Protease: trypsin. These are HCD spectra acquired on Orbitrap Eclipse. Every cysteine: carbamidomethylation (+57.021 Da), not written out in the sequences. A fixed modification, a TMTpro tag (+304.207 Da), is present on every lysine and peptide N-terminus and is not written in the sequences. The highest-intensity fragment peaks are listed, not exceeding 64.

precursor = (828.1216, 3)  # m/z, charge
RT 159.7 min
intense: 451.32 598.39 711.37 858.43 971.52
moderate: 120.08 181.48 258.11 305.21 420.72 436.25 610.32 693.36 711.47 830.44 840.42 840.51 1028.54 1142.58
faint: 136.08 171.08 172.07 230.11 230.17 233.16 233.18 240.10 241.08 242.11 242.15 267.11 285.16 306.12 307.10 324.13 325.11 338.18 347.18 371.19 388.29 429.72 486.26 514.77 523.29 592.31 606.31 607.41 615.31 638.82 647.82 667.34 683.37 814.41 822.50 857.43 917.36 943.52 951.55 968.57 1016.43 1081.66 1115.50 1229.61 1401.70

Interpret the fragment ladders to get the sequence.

The precursor at m/z 828.1216 with charge 3+ has a neutral mass of 2481.343 Da.

y series | from C-terminus | start H2O + H+ (19.018):
y1 451.32: +432.30 = K(+304.21)
y2 598.39: +147.07 = F
y3 711.47: +113.08 = L/I
y4 840.51: +129.04 = E
y5 968.57: +128.06 = Q
y6 1081.66: +113.09 = L/I
Going from the last y ion to the whole peptide (MH+): 1400.69 = a stretch that the mass alone does not identify

b series, N-terminal residue first, counted from a proton (1.007):
b1 436.25: +435.24 = M with the terminal +304.21
b2 523.29: +87.04 = S
b3 610.32: +87.03 = S
b4 711.37: +101.05 = T
b5 858.43: +147.06 = F
b6 971.52: +113.09 = L/I
b7 1028.54: +57.02 = G
b8 1142.58: +114.04 = N
b9 1229.61: +87.03 = S
b11 1401.70: +172.09 = a mass that would fit A + T

From these steps alone: MSSTFLGNS{172.09}LQELFK. L stands for leucine or isoleucine, which have the same mass.

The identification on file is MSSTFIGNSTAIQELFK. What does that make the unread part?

172.09 Da is TA, whose residues add up to 172.085.
Its calculated mass is 2481.343 Da, and the precursor gives 2481.343.

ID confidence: 0.99
Peak labels: y1 451.32, y2 598.39, y3 711.47, y4 840.51, y5 968.57, y6 1081.66, b1 436.25, b2 523.29, b3 610.32, b4 711.37, b5 858.43, b6 971.52, b7 1028.54, b8 1142.58, b9 1229.61, b11 1401.70, y4-H2O 822.50, y5-NH3 951.55, b3-H2O 592.31, b4-H2O 693.36, b5-H2O 840.42, a4 683.37, a5 830.44, a6 943.52, internal-GN 172.07, internal-QE-CO 230.11, internal-QE-H2O 240.10, internal-IQ 242.15, internal-QE 258.11, internal-IGN 285.16, internal-IQE 371.19, imm F 120.08, cleaved tag 305.21